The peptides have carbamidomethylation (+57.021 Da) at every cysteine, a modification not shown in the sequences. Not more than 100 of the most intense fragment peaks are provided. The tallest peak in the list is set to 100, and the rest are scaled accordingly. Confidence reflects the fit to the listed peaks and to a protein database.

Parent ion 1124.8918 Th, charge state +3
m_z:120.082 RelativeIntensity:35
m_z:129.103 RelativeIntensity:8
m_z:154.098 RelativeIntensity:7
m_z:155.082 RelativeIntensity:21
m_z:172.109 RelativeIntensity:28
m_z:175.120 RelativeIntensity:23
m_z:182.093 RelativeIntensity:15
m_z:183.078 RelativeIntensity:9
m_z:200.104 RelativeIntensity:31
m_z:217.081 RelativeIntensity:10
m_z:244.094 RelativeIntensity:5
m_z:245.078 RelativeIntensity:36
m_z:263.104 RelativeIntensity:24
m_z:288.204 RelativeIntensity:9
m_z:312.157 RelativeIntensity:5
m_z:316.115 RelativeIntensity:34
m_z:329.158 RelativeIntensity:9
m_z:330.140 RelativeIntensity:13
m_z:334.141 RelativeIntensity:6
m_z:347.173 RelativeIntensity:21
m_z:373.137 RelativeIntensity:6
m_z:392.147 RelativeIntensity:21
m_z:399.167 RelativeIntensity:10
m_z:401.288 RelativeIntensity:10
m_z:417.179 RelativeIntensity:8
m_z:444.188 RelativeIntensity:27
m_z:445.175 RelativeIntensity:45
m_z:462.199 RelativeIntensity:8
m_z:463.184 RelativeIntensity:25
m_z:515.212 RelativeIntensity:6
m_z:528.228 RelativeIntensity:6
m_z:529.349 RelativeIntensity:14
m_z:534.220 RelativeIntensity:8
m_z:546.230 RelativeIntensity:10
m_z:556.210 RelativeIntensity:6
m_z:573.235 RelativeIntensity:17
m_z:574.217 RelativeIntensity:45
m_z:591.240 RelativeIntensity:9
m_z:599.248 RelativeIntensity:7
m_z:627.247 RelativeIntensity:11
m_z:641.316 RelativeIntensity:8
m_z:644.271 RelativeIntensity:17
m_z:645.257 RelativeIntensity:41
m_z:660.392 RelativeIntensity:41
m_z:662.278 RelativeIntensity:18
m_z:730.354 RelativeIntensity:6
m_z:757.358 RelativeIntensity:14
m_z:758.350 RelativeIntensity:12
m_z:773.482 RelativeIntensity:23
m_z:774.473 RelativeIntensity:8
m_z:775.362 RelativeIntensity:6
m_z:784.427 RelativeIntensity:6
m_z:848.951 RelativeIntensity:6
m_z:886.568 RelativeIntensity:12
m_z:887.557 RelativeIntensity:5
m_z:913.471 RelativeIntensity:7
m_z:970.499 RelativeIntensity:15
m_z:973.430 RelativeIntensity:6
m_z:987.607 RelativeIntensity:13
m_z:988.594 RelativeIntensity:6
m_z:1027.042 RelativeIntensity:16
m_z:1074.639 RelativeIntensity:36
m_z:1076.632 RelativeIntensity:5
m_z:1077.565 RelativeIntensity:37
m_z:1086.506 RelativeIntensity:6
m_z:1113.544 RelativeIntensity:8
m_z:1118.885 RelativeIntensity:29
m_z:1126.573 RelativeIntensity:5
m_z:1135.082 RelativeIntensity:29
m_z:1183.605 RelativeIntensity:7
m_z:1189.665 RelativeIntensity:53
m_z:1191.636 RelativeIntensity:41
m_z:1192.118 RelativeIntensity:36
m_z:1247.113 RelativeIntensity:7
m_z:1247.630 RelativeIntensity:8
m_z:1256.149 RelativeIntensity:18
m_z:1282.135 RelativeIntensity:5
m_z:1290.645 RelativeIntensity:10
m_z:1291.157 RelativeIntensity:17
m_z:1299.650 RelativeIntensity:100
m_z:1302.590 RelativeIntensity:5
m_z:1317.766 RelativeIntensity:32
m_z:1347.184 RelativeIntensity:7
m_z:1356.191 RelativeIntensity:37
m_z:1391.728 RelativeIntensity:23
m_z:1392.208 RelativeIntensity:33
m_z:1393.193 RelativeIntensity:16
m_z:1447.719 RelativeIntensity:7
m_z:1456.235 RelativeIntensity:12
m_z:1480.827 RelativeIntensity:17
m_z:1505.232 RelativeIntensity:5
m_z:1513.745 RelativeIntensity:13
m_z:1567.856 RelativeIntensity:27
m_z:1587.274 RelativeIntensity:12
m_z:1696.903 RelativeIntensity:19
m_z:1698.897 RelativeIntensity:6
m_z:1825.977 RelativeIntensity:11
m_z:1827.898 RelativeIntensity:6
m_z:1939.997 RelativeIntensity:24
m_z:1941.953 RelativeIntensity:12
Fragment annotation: 175.12 [y1 +R], 288.20 [y2 +L], 401.29 [y3 +L], 529.35 [y4 +Q], 660.39 [y5 +M], 773.48 [y6 +I], 886.57 [y7 +L], 987.61 [y8 +T], 1074.64 [y9 +S], 1189.67 [y10 +D], 1317.77 [y11 +K], 1480.83 [y12 +Y], 1567.86 [y13 +S], 784.43 [y13(2+)], 1696.90 [y14 +E], 848.95 [y14(2+)], 913.47 [y15(2+) +E], 1940.00 [y16 +N], 970.50 [y16(2+)], 1027.04 [y17(2+) +L], 1077.57 [y18(2+) +T], 1135.08 [y19(2+) +D], 1191.64 [y20(2+) +L], 1256.15 [y21(2+) +E], 1299.65 [y22(2+) +S], 1356.19 [y23(2+) +I], 1391.73 [y24(2+) +A], 1456.24 [y25(2+) +E], 1513.75 [y26(2+) +D], 1587.27 [y27(2+) +F], 200.10 [b2 +QA], 347.17 [b3 +F], 462.20 [b4 +D], 591.24 [b5 +E], 662.28 [b6 +A], 775.36 [b7 +I], 1126.57 [y19-17(2+)], 1247.11 [y21-18(2+)], 1247.63 [y21-17(2+)], 1290.65 [y22-18(2+)], 1291.16 [y22-17(2+)], 1347.18 [y23-18(2+)], 1447.72 [y25-17(2+)], 1505.23 [y26-17(2+)], 182.09 [b2-18], 183.08 [b2-17], 329.16 [b3-18], 330.14 [b3-17], 444.19 [b4-18], 445.18 [b4-17], 573.24 [b5-18], 574.22 [b5-17], 644.27 [b6-18], 645.26 [b6-17], 757.36 [b7-18], 758.35 [b7-17], 973.43 [b9-18], 1086.51 [b10-18], 1302.59 [b12-18], 172.11 [a2], 1118.89 [precursor-18(3+)], 217.08 [int. SE], 244.09 [int. NE], 245.08 [int. DE], 263.10 [int. FD], 316.12 [int. DEA], 334.14 [int. AFD], 373.14 [int. NEE], 392.15 [int. FDE], 463.18 [int. AFDE], 120.08 [imm. F]
Candidate peptides:
1. QAFDEAISELDTLNEESYKDSTLIMQLLR, 99%
Chemical formula: C146H234N36O53S; Monoisotopic mass: 3371.6443 Da; Precursor error: +2.8 ppm; Share of listed intensity explained: 83%; Stretches of unproven order: Q1-A2

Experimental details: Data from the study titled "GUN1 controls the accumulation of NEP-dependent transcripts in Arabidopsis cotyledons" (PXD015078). The sample is from Arabidopsis thaliana. Sample conditions: strain: Col-0; genotype: wild type; material: seedlings (cotyledons); treatment: none (no lincomycin); time: 6 days after sowing; extract: soluble protein fraction. Digested with trypsin. Analysis was carried out on Q Exactive.